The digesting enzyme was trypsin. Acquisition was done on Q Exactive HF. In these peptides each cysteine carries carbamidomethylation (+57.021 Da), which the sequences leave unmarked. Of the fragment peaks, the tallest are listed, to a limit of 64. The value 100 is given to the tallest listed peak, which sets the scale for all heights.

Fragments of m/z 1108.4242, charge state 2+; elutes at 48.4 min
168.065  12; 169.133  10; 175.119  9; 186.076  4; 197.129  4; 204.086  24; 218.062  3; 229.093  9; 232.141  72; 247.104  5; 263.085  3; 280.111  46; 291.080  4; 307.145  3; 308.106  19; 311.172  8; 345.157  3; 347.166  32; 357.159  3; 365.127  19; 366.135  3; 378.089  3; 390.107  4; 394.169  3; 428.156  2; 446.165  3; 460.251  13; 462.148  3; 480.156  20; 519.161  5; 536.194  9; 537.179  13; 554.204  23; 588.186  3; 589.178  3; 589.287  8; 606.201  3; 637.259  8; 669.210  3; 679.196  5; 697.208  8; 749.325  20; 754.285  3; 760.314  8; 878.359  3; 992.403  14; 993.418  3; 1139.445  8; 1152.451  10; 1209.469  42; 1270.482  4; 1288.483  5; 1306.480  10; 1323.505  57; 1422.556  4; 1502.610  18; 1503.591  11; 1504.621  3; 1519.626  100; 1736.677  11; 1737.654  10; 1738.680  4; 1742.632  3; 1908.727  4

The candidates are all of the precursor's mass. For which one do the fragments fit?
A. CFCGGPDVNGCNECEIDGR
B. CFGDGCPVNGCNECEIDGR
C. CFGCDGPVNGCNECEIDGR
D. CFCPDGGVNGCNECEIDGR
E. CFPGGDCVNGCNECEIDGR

Option: B; peptide: CFGDGCPVNGCNECEIDGR.

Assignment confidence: probable
Peak labels: 175.119 -> y1; 232.141 -> y2; 347.166 -> y3; 460.251 -> y4; 589.287 -> y5; 749.325 -> y6; 878.359 -> y7; 992.403 -> y8; 1152.451 -> y9; 1209.469 -> y10; 1323.505 -> y11; 1422.556 -> y12; 1519.626 -> y13; 760.314 -> y13^2; 1736.677 -> y15; 1908.727 -> y17; 308.106 -> b2; 365.127 -> b3; 480.156 -> b4; 537.179 -> b5; 697.208 -> b6; 1306.480 -> y11-NH3; 1502.610 -> y13-NH3; 462.148 -> b4-H2O; 519.161 -> b5-H2O; 679.196 -> b6-H2O; 280.111 -> a2; 669.210 -> a6; 169.133 -> int. PV-CO; 197.129 -> int. PV; 311.172 -> int. PVN; 357.159 -> int. CPV; 390.107 -> int. GDGC